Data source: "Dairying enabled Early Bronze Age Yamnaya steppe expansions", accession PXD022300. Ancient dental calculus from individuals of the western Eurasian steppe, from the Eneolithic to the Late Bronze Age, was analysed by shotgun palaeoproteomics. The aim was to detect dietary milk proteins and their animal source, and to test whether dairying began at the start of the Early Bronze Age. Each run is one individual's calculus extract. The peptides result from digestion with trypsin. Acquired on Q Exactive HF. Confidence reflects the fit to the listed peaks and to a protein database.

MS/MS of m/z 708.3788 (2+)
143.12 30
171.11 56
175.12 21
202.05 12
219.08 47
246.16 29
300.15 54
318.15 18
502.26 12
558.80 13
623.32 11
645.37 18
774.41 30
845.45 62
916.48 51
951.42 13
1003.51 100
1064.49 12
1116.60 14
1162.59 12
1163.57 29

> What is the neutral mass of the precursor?
Taking the proton mass 1.00728 off the m/z and then multiplying by 2 gives 1414.743 Da.

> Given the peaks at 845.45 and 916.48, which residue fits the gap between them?
Difference 71.03, in line with alanine (A) (residue mass 71.04).

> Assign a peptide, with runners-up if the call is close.
GLELSAAEAKAEAR
Assignment confidence: 99%
Close rivals: n/a

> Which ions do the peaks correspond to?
{"a2": 143.12, "b2": 171.11, "y1": 175.12, "y2": 246.16, "b3": 300.15, "y10++": 502.26, "y11++": 558.80, "y12++": 623.32, "y6": 645.37, "y7": 774.41, "y8": 845.45, "y9": 916.48, "y10": 1003.51, "y11": 1116.60}

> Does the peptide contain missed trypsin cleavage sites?
1: after K10.